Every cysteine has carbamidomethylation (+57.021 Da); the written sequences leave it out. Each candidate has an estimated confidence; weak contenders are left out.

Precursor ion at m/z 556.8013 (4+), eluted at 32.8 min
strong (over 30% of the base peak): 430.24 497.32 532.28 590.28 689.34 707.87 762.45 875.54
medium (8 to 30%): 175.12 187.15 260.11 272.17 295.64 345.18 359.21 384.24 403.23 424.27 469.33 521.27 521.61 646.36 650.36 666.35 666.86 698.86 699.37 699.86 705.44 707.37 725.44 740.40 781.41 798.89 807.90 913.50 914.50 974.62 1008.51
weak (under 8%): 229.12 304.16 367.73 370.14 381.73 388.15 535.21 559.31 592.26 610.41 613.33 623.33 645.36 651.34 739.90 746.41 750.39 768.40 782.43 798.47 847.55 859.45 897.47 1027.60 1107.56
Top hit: RLNIIDTPGHVDFTIEVER
Match confidence: 99%
Alternatives: none
Modifications: none
Chemical formula: C98H158N28O31
Bond coverage: 15 of 18
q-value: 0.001
Precursor neutral mass: 2223.176 Da
Order not shown by the fragments: R1-N3, G9-H10
Fragment assignments:
mz,ion
175.12,y1
304.16,y2
384.24,b3
403.23,y3
469.33,a4
497.32,b4
532.28,y4
559.31,b10²⁺
610.41,b5
645.36,y5
651.34,y11²⁺
666.35,b12²⁺
666.86,b12²⁺ 13C
699.86,y12²⁺
725.44,b6
739.90,b13²⁺
740.40,b13²⁺ 13C
746.41,y6
750.39,y13²⁺
781.41,b14-H2O²⁺
798.89,y14-H2O²⁺
807.90,y14²⁺
1008.51,y8
1107.56,y9

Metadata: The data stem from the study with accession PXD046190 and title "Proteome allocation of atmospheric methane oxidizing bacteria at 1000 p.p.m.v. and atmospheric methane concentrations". The study's record names Methylocystis rosea SV97 and Methylocapsa palsarum. Lyophilized filter-grown cells sonicated in urea/SDC/TEAB, reduced with DTT, alkylated with IAA, digested with Lys-C and trypsin, SDC precipitated, C18 cleanup; label-free LC-MS/MS on Orbitrap Exploris 480. Sample conditions: strain: MG08; material: cells from filter culture. The proteins underwent trypsin digestion. How were the spectra acquired? On Orbitrap Exploris 480, using HCD.